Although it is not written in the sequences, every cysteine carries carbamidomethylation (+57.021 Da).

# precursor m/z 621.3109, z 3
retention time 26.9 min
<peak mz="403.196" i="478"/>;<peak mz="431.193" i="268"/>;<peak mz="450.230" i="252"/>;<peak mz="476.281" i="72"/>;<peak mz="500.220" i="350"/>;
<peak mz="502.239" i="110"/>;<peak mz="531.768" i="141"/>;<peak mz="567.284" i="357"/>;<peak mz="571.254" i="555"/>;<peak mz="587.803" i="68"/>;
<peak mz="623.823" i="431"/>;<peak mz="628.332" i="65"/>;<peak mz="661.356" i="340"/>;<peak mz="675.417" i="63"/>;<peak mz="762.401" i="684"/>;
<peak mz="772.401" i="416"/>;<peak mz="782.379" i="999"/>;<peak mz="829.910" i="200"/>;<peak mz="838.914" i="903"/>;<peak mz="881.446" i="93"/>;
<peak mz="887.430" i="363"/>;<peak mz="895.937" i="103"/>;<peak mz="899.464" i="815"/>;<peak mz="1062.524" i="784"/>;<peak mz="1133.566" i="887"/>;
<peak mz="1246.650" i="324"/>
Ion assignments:
* 661.36 = y6
* 762.40 = y7 +T
* 899.46 = y8 +H
* 450.23 = y8 2+
* 1062.52 = y9 +Y
* 531.77 = y9 2+
* 1133.57 = y10 +A
* 567.28 = y10 2+
* 1246.65 = y11 +L
* 623.82 = y11 2+
* 782.38 = y14 2+ +N[Ammonia-loss]GY
* 838.91 = y15 2+ +L
* 895.94 = y16 2+ +N
* 881.45 = y8-H2O
* 829.91 = y15-H2O 2+
* 887.43 = y16-NH3 2+
* 431.19 = int(LN[Ammonia-loss]GY)
Top candidate: ANLN[Ammonia-loss]GYLAYHTGQSLEK (medium)
Observed mass: 1860.911 Da

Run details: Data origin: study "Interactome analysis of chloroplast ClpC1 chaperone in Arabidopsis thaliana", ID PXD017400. The biological material was derived from Arabidopsis thaliana. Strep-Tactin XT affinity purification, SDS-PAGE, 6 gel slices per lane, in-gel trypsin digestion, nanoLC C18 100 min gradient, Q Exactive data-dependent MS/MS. Experimental condition: material: rosette leaf, StrepTactin affinity eluate. The digestion used trypsin. Recorded on Q Exactive.